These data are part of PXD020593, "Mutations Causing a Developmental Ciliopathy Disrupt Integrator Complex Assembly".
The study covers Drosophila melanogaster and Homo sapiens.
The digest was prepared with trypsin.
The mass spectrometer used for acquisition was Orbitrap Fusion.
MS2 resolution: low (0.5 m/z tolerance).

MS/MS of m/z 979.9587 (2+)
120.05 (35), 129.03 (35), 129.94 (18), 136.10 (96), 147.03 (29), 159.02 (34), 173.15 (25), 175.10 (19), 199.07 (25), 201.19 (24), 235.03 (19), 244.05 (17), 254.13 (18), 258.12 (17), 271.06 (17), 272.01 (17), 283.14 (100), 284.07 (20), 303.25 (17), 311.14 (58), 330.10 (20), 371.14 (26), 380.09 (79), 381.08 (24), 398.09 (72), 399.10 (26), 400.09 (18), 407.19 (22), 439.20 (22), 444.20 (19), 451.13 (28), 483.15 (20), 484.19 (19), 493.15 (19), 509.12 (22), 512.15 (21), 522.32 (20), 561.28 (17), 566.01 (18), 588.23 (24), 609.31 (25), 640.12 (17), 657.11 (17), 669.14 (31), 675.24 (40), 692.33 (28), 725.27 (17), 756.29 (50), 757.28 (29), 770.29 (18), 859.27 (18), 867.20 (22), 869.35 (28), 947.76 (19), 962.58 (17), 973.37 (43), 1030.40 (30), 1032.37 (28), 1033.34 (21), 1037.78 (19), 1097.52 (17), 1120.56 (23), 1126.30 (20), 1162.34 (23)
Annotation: 120.05 (Imm-F), 129.03 (y1-H2O), 147.03 (y1), 283.14 (a2), 311.14 (b2), 380.09 (b3-H2O), 381.08 (b3-H2O isotope), 398.09 (b3), 399.10 (b3 isotope), 407.19 (y3), 483.15 (a4), 493.15 (b4-H2O), 522.32 (y4), 669.14 (y5 or b6), 756.29 (y6), 757.28 (y6 isotope), 770.29 (a7), 869.35 (y7), 1032.37 (y8), 1033.34 (y8 isotope)
Leading candidate: YFSIASEEYISM[+15.9949]DFLK
Reliability: confident
Lower-ranked matches: -
PTMs: oxidation on M12
Theoretical neutral mass: 1957.9019 Da
Share of listed intensity explained: 42%
Bonds covered: 8 of 15
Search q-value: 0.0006
Order taken from the database: Y1-F2, I4-E8, S11-M12, F14-L15